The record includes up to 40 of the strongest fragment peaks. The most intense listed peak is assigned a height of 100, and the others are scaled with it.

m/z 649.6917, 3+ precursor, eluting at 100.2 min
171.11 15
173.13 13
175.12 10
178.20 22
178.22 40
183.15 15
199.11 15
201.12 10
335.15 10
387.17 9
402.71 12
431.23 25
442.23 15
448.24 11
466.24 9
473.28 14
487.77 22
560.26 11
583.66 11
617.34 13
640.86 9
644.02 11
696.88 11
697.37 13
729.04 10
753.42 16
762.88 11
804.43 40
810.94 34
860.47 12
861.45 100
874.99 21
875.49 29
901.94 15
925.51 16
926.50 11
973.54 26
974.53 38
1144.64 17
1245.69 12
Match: SLPSAALYGIPEISSTGKR
P(correct): 90%
Elemental formula: C86H143N23O28 | Calculated monoisotopic mass: 1946.0473 Da | Mass error: +3.1 ppm | Bonds covered: 5 of 18 | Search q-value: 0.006
Interpreted peaks:
  974.53 y9
  973.54 b10
  487.77 y9++
  1144.64 y11
  617.34 y6-H2O
  173.13 a2
  860.47 b9
  644.02 precursor-NH3+++
  175.12 y1
  201.12 b2

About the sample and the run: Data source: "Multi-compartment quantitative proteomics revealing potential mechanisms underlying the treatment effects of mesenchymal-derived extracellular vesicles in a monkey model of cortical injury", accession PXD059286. organism=Macaca mulatta. The sample: material: depleted plasma; health: cortical injury of primary motor cortex; time: 14 days after injury (before second infusion). Cleavage enzyme: trypsin. The mass spectrometer used was Orbitrap Fusion Lumos, with HCD as the fragmentation method.